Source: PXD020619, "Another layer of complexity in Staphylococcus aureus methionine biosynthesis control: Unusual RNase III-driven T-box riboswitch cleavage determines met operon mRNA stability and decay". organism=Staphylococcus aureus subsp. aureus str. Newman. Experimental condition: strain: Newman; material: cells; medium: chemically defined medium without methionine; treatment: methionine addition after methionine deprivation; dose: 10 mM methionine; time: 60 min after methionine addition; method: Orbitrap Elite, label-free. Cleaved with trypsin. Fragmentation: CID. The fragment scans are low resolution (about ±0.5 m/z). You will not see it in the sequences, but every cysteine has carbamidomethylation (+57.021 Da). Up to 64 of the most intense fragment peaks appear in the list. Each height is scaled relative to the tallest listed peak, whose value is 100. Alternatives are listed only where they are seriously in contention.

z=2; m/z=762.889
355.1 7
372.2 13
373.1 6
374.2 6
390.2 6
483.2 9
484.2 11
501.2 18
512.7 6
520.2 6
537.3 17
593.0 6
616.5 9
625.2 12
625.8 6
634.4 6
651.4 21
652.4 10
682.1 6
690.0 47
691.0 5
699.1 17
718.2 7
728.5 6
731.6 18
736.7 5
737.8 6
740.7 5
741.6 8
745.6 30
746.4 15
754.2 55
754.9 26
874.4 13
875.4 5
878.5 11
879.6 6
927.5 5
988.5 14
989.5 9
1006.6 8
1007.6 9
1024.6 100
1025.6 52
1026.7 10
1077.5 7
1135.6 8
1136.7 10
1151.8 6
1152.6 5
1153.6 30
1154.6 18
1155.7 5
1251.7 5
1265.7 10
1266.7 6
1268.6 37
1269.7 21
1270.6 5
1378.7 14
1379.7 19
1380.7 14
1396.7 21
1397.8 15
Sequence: KQDEPYLNYNLK, probability 99%
Molecular formula: C69H105N17O22; Calculated monoisotopic mass: 1523.7620 Da; Matched intensity: 73%; Bonds covered: 10 of 11
Matched peaks: 355.1: b3-NH3, 372.2: b3, 374.2: y3, 483.2: b4-H2O, 484.2: b4-NH3, 501.2: b4, 512.7: y8²⁺, 520.2: y4-NH3, 537.3: y4, 625.8: y10-H2O²⁺, 634.4: y5-NH3, 651.4: y5, 652.4: y5+i, 690.0: b11²⁺ or y11-H2O²⁺, 699.1: y11²⁺, 754.2: prec-H2O²⁺, 874.4: b7, 875.4: b7+i, 927.5: y7, 988.5: b8, 989.5: b8+i, 1006.6: y8-H2O, 1024.6: y8, 1025.6: y8+i, 1135.6: y9-H2O, 1153.6: y9, 1154.6: y9+i, 1251.7: y10-NH3, 1265.7: b10, 1266.7: b10+i, 1268.6: y10, 1269.7: y10+i, 1378.7: b11, 1379.7: y11-NH3, 1380.7: y11-NH3+i, 1396.7: y11, 1397.8: y11+i